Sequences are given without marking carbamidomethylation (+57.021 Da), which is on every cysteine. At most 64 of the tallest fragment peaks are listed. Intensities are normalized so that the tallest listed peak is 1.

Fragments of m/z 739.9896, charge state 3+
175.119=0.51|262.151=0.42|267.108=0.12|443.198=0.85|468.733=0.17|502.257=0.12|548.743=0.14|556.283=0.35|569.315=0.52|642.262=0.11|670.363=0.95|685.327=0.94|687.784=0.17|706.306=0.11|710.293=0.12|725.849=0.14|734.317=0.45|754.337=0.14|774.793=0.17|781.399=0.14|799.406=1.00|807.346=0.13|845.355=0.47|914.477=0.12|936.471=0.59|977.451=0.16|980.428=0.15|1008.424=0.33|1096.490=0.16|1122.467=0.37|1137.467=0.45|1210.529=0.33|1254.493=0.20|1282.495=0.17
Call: RGGGDIECYNCHETGHISR (prob. 0.99)
Modified residues: only the fixed ones; Elemental formula: C88H136N32O32S2; Monoisotopic mass: 2216.9440 Da; Intensity explained: 84%; Backbone bonds with an ion: 12 of 18
Fragment annotation:
175.119	y1+
262.151	y2+
267.108	int. HE
443.198	b5+
468.733	y8++
548.743	y9++
556.283	b6+
569.315	y5+
670.363	y6+
685.327	b7+
734.317	prec-NH3+++
774.793	b13++
781.399	y7-H2O+
799.406	y7+
845.355	b8+
936.471	y8+
980.428	a9+
1008.424	b9+
1096.490	y9+
1122.467	b10+
1210.529	y10+
1254.493	a11+
1282.495	b11+

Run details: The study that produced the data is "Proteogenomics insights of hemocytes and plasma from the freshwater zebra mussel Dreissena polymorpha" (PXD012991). The sample was prepared from Dreissena polymorpha. Proteins were subjected to digestion with trypsin. The experiment used Q Exactive as its mass spectrometer.